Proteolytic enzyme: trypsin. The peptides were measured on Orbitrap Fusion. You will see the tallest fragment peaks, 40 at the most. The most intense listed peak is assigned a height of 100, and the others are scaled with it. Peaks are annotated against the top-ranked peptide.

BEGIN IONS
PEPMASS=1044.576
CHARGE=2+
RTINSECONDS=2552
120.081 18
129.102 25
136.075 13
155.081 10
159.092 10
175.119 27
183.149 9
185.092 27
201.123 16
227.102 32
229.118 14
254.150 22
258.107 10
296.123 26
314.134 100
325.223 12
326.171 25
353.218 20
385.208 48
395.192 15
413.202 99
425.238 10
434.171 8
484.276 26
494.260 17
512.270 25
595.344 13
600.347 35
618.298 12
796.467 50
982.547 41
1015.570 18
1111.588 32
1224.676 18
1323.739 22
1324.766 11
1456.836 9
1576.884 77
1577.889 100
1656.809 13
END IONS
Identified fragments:
155.081 → int. PG
159.092 → imm. W
175.119 → y1
185.092 → b2
201.123 → int. TV
227.102 → int. PE
229.118 → int. EV
254.150 → int. VPG
296.123 → b3-H2O
314.134 → b3
326.171 → int. PEV
353.218 → int. VVPG
385.208 → a4
395.192 → b4-H2O
413.202 → b4
425.238 → int. PEVV
484.276 → a5
494.260 → b5-H2O
512.270 → b5
595.344 → int. PGVVLE
600.347 → y5
796.467 → y7
982.547 → y8
1111.588 → y9
1224.676 → y10
1323.739 → y11
1576.884 → y14
1577.889 → y14+i
Call: SPEVVPGVVLEWPVPTVQR (confidence 0.99)
Modified residues: none; Formula: C97H154N24O27; Calculated monoisotopic mass: 2087.1415 Da; Observed mass: 2087.137 Da; Order not fixed by the main ion series: S1-P2, P6-V8, P13-V14, P15-Q18